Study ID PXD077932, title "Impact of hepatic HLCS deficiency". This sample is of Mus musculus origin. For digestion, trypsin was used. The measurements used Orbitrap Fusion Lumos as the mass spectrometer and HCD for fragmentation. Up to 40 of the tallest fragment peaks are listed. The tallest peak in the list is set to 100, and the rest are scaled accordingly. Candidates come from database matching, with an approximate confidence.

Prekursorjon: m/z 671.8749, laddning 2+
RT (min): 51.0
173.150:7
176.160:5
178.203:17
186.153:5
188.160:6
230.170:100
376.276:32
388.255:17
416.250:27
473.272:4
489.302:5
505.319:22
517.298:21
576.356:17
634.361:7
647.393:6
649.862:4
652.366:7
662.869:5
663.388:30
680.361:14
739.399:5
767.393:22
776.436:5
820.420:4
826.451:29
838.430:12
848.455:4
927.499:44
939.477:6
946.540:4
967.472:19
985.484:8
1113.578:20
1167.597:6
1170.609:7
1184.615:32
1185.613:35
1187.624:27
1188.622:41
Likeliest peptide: (tmt)-WTYSAEK(tmt)
P(correct): 0.99
Matched intensity: 64%
Bond coverage: 6 of 6
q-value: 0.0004
Neutral mass: 1341.735 Da
Assigned peaks: 230.170 is cleaved tag, 376.276 is y1, 388.255 is a1, 416.250 is b1, 489.302 is a2, 505.319 is y2, 517.298 is b2, 576.356 is y3, 652.366 is a3, 662.869 is parent-18^2+, 663.388 is y4, 680.361 is b3, 739.399 is a4, 767.393 is b4, 820.420 is b5-18, 826.451 is y5, 838.430 is b5, 927.499 is y6, 939.477 is a6, 967.472 is b6